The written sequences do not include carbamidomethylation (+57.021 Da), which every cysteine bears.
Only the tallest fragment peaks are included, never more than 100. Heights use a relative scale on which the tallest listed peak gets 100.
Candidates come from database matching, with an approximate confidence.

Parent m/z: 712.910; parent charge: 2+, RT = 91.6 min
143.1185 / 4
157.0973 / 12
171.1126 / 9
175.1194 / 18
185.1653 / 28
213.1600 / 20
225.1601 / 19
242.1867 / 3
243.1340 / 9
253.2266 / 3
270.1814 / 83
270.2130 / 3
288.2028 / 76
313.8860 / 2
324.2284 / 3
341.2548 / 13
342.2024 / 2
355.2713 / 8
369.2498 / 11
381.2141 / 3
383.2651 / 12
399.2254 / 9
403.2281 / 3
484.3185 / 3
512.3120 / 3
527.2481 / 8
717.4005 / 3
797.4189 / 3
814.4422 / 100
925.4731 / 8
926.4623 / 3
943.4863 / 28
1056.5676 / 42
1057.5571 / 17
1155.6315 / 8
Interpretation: VGLVLEPSNLDIR
ID confidence: very high, 99%
Alternative assignments: nothing close
Share of listed intensity explained: 87%
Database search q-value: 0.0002
Residues whose order the peaks leave open: V1-G2, P7-L10
Identified fragments: 143.12 [internal GL-28]; 157.10 [b(2)]; 171.11 [internal GL]; 175.12 [y(1)]; 185.17 [internal LV-28]; 213.16 [internal LV]; 242.19 [a(3)]; 243.13 [internal LE]; 270.18 [b(3)]; 288.20 [y(2)]; 341.25 [a(4)]; 342.20 [internal VLE]; 369.25 [b(4)]; 383.27 [internal GLVL]; 403.23 [y(3)]; 527.25 [internal PSNLD]; 797.42 [y(7)-17]; 814.44 [y(7)]; 925.47 [y(8)-18]; 926.46 [y(8)-17]; 943.49 [y(8)]; 1056.57 [y(9)]; 1155.63 [y(10)]

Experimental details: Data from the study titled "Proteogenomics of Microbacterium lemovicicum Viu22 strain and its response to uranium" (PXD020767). The analysed material came from Microbacterium sp. LEw-1055. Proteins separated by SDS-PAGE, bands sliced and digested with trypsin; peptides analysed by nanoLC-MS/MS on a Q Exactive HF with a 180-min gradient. The sample: strain: Viu22. Proteins were digested with trypsin. The experiment used Q Exactive HF as its mass spectrometer.